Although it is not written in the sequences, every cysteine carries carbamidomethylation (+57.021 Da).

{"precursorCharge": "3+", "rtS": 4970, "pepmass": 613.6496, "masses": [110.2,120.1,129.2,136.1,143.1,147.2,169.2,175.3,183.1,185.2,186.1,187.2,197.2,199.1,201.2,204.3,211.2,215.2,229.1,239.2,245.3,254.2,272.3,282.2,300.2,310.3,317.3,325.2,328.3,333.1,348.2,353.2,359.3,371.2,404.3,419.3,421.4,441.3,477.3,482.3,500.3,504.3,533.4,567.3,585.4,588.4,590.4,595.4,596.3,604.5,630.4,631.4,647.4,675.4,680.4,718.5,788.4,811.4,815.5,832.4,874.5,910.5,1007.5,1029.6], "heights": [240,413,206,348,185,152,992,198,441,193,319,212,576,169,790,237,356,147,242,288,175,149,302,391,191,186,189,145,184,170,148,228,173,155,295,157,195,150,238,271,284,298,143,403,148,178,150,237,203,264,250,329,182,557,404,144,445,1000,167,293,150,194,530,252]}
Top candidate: EVAAEFANPVMLYSIGK
Reliability: 0.99
Calculated monoisotopic mass: 1837.9284 Da | Precursor mass error: -0.8 ppm | Intensity explained: 44% | Bonds covered: 13 of 16 | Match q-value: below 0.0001
Peaks accounted for: {"y7": 811.4, "a2": 201.2, "y9": 1007.5, "Imm-F": 120.1, "y6": 680.4, "y5": 567.3, "Imm-Y": 136.1, "y2-H2O": 186.1, "a3": 272.3, "y9++": 504.3, "y4": 404.3, "b8": 832.4, "b5": 500.3, "b5-H2O": 482.3, "b2": 229.1, "y2": 204.3, "b4-H2O": 353.2, "y8": 910.5, "b3 or y3-NH3": 300.2, "y3": 317.3, "b6": 647.4, "b4": 371.2, "y1": 147.2, "b13++ or b7": 718.5}

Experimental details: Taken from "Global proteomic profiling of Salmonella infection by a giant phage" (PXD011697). Conditions of this sample: organism: Salmonella enterica serovar Typhimurium; material: cells; medium: M9CA medium with glucose. Proteins were subjected to digestion with trypsin. Source instrument: Orbitrap Fusion Lumos. MS2 resolution: low (0.5 m/z tolerance).